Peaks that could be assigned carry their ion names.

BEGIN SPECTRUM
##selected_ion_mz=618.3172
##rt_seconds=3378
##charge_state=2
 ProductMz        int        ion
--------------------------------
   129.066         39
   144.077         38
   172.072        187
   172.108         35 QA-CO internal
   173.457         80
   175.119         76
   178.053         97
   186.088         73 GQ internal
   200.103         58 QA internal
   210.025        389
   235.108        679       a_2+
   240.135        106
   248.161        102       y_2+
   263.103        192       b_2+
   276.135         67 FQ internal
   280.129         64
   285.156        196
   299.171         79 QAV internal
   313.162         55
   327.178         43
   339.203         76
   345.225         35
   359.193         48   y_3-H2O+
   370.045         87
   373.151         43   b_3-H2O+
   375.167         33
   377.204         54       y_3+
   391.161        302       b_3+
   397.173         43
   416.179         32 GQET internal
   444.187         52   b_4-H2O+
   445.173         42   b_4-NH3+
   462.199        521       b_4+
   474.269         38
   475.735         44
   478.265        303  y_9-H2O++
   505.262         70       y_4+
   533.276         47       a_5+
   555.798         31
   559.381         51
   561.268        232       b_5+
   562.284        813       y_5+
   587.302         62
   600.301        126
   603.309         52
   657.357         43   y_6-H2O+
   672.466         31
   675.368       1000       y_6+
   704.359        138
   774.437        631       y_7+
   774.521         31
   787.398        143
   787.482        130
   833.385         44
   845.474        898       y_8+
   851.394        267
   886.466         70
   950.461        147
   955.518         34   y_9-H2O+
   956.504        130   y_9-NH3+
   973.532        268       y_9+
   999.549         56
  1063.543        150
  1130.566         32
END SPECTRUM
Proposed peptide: DFQAVIGQETK (99%)
Modifications: none; Elemental formula: C54H86N14O19; Error: +0.4 ppm; Share of listed intensity explained: 68%; Bond coverage: 8 of 10; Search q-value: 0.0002; Observed mass: 1234.620 Da; Stretches of unproven order: D1-F2, T10-K11

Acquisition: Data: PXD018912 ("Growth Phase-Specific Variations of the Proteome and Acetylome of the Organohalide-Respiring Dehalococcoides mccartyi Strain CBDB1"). Source species: Dehalococcoides mccartyi CBDB1. Cleavage enzyme: trypsin.